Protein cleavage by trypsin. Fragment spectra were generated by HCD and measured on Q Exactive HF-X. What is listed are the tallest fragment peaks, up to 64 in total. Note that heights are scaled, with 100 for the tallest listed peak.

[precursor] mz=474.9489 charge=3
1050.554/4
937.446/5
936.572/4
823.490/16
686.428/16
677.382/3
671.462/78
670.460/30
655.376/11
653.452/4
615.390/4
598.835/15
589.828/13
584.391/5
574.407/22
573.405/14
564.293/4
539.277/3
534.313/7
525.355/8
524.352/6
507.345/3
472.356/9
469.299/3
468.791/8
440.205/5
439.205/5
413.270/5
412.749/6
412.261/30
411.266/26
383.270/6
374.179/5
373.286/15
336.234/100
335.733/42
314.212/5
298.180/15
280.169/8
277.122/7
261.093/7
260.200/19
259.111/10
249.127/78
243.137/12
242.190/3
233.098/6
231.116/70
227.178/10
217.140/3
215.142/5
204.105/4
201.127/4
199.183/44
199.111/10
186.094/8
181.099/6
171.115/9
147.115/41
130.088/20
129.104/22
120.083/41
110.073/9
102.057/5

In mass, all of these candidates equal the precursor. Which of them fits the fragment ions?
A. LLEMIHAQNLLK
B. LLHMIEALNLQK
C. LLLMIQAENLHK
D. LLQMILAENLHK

Select A (LLEMIHAQNLLK).

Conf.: firm, 99%
Peaks accounted for: 102.057 [imm(E)]; 110.073 [imm(H)]; 129.104 [y1-H2O]; 130.088 [y1-NH3]; 147.115 [y1]; 199.183 [a2]; 227.178 [b2]; 242.190 [y2-H2O]; 260.200 [y2]; 373.286 [y3]; 374.179 [internal-LEM]; 468.791 [y8++]; 534.313 [y9++]; 589.828 [y10-H2O++]; 598.835 [y10++]; 615.390 [y5]; 655.376 [y11++]; 686.428 [y6]; 823.490 [y7]; 936.572 [y8]; 1050.554 [b9]